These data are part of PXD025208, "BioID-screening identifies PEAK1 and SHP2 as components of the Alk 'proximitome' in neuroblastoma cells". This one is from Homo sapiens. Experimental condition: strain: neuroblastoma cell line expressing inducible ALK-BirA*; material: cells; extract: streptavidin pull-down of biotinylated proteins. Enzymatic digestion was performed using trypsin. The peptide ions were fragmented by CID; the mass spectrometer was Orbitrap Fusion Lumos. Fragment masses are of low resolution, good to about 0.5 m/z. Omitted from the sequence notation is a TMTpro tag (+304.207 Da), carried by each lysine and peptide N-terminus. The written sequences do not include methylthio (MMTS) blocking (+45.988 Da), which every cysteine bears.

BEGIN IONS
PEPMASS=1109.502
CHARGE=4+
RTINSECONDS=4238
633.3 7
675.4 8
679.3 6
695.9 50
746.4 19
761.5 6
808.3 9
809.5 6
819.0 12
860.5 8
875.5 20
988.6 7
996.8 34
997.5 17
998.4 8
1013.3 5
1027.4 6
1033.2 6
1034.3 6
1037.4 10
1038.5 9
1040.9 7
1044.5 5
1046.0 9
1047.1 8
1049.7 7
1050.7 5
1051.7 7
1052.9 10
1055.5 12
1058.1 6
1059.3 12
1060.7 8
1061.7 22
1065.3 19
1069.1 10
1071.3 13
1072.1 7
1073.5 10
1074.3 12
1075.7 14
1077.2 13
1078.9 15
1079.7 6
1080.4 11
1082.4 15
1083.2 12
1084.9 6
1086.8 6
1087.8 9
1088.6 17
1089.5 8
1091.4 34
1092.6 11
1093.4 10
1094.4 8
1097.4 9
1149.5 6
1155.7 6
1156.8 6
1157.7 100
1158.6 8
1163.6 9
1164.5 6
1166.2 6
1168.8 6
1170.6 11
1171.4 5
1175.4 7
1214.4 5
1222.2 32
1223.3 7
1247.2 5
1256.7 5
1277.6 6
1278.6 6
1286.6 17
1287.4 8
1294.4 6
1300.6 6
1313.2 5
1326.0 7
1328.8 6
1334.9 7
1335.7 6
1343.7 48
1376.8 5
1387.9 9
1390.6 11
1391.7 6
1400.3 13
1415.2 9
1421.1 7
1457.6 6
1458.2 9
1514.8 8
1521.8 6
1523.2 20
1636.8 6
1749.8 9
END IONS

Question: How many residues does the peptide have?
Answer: Number of residues: 37.

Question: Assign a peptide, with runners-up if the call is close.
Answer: EQAINSSENIMDINEEPGTTEGEEITESSSTEEM[Oxidation]EVR
Confidence: near certain, 99%

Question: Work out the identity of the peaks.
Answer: 679.3 is y5, 808.3 is y6, 1170.6 is y10, 1080.4 is y19^2, 1157.7 is y21^2, 1222.2 is y22^2, 1286.6 is y23^2, 1343.7 is y24^2, 1457.6 is y26^2, 1523.2 is y27^2, 633.3 is b3, 746.4 is b4, 860.5 is b5, 1034.3 is b7, 1163.6 is b8, 1390.6 is b10, 695.9 is b10^2, 1521.8 is b11, 1749.8 is b13, 875.5 is b13^2, 1065.3 is y9-H2O, 1400.3 is y12 or y25^2, 809.5 is y6+i, 1164.5 is b8+i, 1171.4 is y10+i, 1391.7 is b10+i

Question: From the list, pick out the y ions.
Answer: y5, y6, y10, y19, y21, y22, y23, y24, y26 and y27.